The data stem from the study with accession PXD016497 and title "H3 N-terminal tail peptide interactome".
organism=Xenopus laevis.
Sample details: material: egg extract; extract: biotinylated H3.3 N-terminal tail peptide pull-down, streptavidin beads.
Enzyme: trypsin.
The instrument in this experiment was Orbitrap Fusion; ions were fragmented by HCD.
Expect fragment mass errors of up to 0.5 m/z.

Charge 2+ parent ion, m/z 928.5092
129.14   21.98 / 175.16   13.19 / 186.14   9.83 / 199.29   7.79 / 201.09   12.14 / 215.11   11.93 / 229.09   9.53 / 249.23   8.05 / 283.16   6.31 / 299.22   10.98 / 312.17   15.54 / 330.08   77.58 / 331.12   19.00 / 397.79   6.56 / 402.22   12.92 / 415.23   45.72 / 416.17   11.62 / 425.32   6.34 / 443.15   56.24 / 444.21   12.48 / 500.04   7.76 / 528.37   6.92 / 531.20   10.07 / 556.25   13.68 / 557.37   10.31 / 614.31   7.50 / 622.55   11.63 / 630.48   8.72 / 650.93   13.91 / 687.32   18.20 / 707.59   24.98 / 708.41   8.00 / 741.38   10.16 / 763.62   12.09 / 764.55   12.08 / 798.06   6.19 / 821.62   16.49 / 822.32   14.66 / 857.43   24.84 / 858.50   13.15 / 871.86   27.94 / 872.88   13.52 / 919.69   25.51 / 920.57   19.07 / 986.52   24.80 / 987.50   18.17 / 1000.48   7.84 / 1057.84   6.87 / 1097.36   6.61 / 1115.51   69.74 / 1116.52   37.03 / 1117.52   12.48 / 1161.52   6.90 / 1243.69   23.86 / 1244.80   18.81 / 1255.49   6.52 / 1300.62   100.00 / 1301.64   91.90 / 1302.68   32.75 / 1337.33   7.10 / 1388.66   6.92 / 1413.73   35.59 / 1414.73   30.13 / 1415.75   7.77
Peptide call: ITDIIGKEEGLGVENLR - 0.50; or LTDIIGKEEGIGVENLR - 0.50
Precursor neutral mass: 1855.004 Da
Fragment matches (top candidate): {"175.16": "y1", "402.22": "y3", "531.20": "y4", "630.48": "y5", "687.32": "y6", "857.43": "y8", "986.52": "y9", "1115.51": "y10", "1243.69": "y11", "622.55": "y11^2+", "1300.62": "y12", "650.93": "y12^2+", "1413.73": "y13", "707.59": "y13^2+", "821.62": "y15^2+", "871.86": "y16^2+", "215.11": "b2", "330.08": "b3", "443.15": "b4", "556.25": "b5", "741.38": "b7", "1097.36": "y10-H2O", "312.17": "b3-H2O", "425.32": "b4-H2O", "415.23": "a4", "528.37": "a5", "919.69": "parent-H2O^2+", "444.21": "b4 13C", "858.50": "y8 13C", "987.50": "y9 13C", "1116.52": "y10 13C", "1244.80": "y11 13C", "1301.64": "y12 13C", "1414.73": "y13 13C"}